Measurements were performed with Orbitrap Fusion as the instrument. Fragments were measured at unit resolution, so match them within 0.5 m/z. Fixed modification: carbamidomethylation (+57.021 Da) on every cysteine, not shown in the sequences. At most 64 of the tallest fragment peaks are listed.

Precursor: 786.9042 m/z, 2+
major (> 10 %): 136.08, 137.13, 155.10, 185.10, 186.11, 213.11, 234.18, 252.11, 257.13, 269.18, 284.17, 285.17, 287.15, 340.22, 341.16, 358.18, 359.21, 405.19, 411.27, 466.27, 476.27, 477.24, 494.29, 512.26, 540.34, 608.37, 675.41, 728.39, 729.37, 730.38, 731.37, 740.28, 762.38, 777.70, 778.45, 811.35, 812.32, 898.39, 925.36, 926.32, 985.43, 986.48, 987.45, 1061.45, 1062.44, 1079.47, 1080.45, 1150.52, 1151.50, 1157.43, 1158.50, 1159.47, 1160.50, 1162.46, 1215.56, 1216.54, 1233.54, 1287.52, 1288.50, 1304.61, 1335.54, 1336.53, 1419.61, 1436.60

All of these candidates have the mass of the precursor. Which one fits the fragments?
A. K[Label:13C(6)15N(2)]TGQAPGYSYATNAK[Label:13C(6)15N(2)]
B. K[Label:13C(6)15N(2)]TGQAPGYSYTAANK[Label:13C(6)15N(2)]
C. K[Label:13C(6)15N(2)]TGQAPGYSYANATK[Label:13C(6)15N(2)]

B, which is K[Label:13C(6)15N(2)]TGQAPGYSYTAANK[Label:13C(6)15N(2)].

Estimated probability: 99%
Matched peaks:
136.08 imm Y
137.13 y1-H2O
155.10 y1
252.11 y2-NH3
269.18 y2
340.22 y3
405.19 b4-H2O
411.27 y4
466.27 a5
476.27 b5-H2O
494.29 b5
512.26 y5
540.34 y10(2+)
675.41 y6
762.38 y7
811.35 b8
812.32 b8 13C
898.39 b9
925.36 y8
1061.45 b10
1079.47 y10
1080.45 y10 13C
1150.52 y11
1151.50 y11 13C
1162.46 b11
1215.56 b12-H2O
1233.54 b12
1287.52 b13-NH3
1304.61 b13
1335.54 y13
1336.53 y13 13C
1419.61 y14-NH3
1436.60 y14